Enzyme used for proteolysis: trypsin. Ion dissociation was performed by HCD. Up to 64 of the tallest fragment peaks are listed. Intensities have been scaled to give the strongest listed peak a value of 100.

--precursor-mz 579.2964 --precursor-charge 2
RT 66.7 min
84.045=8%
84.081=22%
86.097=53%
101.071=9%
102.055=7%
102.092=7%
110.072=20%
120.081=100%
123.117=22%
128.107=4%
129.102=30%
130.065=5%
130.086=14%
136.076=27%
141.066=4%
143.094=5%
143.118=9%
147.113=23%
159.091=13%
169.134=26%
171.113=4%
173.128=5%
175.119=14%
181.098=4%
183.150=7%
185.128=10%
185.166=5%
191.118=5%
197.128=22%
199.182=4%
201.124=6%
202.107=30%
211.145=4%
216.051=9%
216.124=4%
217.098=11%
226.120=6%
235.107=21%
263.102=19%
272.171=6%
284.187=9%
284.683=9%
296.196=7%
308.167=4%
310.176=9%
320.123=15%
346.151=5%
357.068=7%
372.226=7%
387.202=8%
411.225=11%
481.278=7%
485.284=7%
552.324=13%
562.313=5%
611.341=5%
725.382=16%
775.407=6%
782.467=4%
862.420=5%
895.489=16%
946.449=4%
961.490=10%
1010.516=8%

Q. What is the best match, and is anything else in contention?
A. {"FDGLNSLTYK": 0.99}

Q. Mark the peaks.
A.
147.113  y1
310.176  y2
411.225  y3
611.341  y5
725.382  y6
895.489  y8
1010.516  y9
263.102  b2
320.123  b3
129.102  y1-H2O
130.086  y1-NH3
235.107  a2
143.118  internal GL-CO
171.113  internal GL
173.128  internal SL-CO
201.124  internal SL
84.081  imm K-NH3
86.097  imm L/I
120.081  imm F
136.076  imm Y

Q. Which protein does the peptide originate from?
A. Beta-1,4-galactosyltransferase 1 (B4galt1, P15535), residues 369 to 378.